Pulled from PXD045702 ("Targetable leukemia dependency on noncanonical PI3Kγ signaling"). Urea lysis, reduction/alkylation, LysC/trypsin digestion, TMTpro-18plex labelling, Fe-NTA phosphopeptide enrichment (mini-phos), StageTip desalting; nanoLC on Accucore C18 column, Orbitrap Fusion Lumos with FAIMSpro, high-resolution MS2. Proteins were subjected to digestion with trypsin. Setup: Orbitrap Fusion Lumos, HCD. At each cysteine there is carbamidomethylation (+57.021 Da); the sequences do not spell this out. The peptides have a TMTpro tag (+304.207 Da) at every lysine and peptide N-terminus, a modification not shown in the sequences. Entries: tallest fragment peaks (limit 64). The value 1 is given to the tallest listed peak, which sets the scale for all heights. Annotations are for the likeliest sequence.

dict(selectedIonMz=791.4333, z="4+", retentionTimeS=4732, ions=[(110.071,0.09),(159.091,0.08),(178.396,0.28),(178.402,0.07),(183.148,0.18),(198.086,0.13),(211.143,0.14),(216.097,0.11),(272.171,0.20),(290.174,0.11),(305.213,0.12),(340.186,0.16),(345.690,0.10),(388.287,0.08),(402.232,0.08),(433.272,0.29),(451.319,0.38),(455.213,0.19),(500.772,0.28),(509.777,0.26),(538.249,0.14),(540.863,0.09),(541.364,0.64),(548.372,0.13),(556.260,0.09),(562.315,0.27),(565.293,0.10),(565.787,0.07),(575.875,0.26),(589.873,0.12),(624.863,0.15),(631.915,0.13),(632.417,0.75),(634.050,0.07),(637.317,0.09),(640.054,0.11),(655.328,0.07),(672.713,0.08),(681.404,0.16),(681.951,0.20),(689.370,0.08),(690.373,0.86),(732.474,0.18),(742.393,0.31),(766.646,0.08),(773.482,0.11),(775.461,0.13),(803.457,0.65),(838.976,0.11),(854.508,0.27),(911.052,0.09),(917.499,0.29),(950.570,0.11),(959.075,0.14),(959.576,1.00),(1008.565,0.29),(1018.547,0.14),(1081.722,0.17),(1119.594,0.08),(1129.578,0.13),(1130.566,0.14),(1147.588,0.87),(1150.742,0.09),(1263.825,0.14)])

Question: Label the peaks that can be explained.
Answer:
int. PL-CO	183.15
int. NT-H2O	198.09
int. PL	211.14
int. NT	216.10
tag ion	305.21
int. EPL	340.19
b(1)	433.27
y(1)	451.32
int. PLED	455.21
y(4)++	541.36
int. PLEDT	556.26
b(2)	562.32
y(5)-H3PO4++	575.88
y(5)++	624.86
y(6)-H3PO4++	632.42
int. PLEDTV	655.33
y(12)+++	672.71
y(6)++	681.40
y(7)-H3PO4++	681.95
b(3)	690.37
y(8)-H3PO4++	732.47
a(4)	775.46
b(4)	803.46
y(9)++	838.98
y(10)-H3PO4++	854.51
y(11)-H3PO4++	911.05
b(5)	917.50
y(12)-H3PO4++	959.58
y(12)++	1008.57
b(6)	1018.55
y(4)	1081.72
a(7)	1119.59
b(7)-H2O	1129.58
b(7)-NH3	1130.57
b(7)	1147.59
y(5)-H3PO4	1150.74
y(6)-H3PO4	1263.83

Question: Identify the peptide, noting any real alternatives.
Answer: QEQINTEPLEDTVLS(ph)PTKK
Estimated confidence: 0.99

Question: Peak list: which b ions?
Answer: b1, b2, b3, b4, b5, b6 and b7.

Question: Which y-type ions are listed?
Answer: y1, y4, y5, y6, y9 and y12.